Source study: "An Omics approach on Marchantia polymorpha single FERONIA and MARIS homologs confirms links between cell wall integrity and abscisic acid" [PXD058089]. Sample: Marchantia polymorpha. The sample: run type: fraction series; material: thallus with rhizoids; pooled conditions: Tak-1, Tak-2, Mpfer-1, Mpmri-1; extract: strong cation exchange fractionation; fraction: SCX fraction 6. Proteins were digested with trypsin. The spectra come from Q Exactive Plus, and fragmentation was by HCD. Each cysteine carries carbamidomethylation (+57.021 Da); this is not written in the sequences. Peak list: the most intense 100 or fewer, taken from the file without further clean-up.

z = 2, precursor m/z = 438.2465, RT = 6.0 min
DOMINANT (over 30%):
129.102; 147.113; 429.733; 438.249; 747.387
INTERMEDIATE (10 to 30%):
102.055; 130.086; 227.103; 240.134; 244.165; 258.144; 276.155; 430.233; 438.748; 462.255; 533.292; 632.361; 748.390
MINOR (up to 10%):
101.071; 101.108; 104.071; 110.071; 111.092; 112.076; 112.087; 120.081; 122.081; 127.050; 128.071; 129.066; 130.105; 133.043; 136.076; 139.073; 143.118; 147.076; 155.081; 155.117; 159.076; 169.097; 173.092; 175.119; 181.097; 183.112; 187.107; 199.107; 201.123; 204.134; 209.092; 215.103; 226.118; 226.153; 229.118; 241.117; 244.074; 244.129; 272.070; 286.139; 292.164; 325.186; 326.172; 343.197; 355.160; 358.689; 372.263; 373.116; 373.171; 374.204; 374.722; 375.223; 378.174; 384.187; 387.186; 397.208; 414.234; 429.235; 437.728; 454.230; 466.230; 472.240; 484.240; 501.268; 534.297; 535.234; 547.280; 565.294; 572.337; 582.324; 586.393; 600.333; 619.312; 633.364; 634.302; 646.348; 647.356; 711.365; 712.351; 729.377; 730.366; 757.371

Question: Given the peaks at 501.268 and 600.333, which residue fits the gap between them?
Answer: gap=99.065; residue=valine (V); residue mass=99.068

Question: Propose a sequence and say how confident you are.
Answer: KDVASVEK
Assignment confidence: high

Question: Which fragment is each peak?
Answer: 101.11 a1; 102.06 imm. E; 129.10 y1-H2O; 130.09 y1-NH3; 130.11 y1-H2O M+1; 147.11 y1; 159.08 int AS; 169.10 int SV-H2O; 187.11 int SV; 199.11 b4-NH3^2; 201.12 int VE-CO; 215.10 int DV; 226.12 b2-H2O; 227.10 b2-NH3; 229.12 int VE; 244.13 b2; 258.14 y2-H2O; 276.16 y2; 286.14 int DVA; 325.19 b3-H2O; 326.17 b3-NH3; 343.20 b3; 373.17 int DVAS; 375.22 y3; 387.19 int ASVE; 397.21 b4-NH3; 414.23 b4; 429.24 precursor-H2O^2; 429.73 precursor-NH3^2; 430.23 precursor-NH3^2 M+1; 462.26 y4; 484.24 b5-NH3; 501.27 b5; 533.29 y5; 534.30 y5 M+1; 572.34 a6; 582.32 b6-H2O; 600.33 b6; 632.36 y6; 633.36 y6 M+1; 711.37 b7-H2O; 712.35 b7-NH3; 729.38 b7; 730.37 y7-NH3; 747.39 y7; 748.39 y7 M+1

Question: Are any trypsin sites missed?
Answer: The chain stayed uncut after K1, which makes 1.

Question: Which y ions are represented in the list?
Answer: y1, y2, y3, y4, y5, y6 and y7.